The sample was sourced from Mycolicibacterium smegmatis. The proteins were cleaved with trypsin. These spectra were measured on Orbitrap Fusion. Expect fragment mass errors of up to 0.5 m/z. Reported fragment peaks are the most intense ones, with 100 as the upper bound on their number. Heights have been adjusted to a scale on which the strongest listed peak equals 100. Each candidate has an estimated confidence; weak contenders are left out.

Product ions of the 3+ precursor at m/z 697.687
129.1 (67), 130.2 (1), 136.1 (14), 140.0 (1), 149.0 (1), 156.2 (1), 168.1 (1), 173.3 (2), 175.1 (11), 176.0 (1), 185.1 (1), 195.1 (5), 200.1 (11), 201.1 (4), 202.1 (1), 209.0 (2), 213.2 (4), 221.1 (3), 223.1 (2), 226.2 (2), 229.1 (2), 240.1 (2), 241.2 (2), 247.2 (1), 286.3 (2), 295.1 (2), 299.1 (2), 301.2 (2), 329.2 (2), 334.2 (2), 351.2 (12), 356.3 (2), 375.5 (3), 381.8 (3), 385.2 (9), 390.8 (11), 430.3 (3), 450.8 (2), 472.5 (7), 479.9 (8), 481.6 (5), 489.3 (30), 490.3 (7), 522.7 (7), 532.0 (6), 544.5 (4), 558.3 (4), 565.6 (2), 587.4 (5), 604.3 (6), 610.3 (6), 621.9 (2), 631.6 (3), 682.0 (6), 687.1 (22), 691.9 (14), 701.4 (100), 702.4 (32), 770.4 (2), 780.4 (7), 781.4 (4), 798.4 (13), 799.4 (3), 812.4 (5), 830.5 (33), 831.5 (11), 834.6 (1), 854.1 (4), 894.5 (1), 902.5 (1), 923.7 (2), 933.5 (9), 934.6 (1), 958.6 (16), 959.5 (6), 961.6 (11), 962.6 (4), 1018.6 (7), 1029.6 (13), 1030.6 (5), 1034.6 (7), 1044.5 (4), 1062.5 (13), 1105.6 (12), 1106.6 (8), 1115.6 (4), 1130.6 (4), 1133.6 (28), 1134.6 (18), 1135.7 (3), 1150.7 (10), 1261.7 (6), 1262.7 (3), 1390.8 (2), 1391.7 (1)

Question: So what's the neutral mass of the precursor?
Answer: The calculation (m/z − 1.00728) × 3 returns 2090.039 Da.

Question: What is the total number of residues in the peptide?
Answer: Residue count: 18.

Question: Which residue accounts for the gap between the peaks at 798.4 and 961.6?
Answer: The two peaks differ by 163.2; this matches tyrosine (Y), residue mass 163.1.

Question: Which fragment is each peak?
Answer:
* 136.1 = Y immonium
* 175.1 = y_1
* 229.1 = b_2
* 351.2 = y_6^2+
* 356.3 = b_6^2+
* 385.2 = b_3
* 390.8 = b_7-18^2+
* 479.9 = y_8^2+
* 489.3 = y_4
* 490.3 = y_4 isotope
* 558.3 = b_10-18^2+
* 587.4 = y_5-17
* 604.3 = y_5
* 610.3 = b_5
* 631.6 = b_11^2+
* 687.1 = b_12-18^2+
* 691.9 = parent-18^3+
* 701.4 = y_6
* 702.4 = y_6 isotope
* 780.4 = b_7-18
* 798.4 = b_7
* 799.4 = b_7 isotope
* 812.4 = y_7-18
* 830.5 = y_7
* 831.5 = y_7 isotope
* 854.1 = y_15^2+
* 933.5 = a_8
* 958.6 = y_8
* 959.5 = y_8 isotope
* 961.6 = b_8
* 962.6 = b_8 isotope
* 1029.6 = y_9
* 1030.6 = y_9 isotope
* 1062.5 = b_9
* 1105.6 = a_10
* 1115.6 = b_10-18
* 1130.6 = y_10
* 1133.6 = b_10
* 1134.6 = b_10 isotope
* 1261.7 = b_11
* 1262.7 = b_11 isotope
* 1390.8 = b_12
* 1391.7 = b_12 isotope

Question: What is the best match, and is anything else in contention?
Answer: VERPQTSYTAKEPDNSIR
Probability: 0.99
Other contenders: none

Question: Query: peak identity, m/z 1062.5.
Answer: Assignment for m/z 1062.5: b_9, i.e. the first 9 residues (VERPQTSYT), charge 1+.

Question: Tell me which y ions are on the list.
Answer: y1, y4, y5, y6, y7, y8, y9, y10 and y15.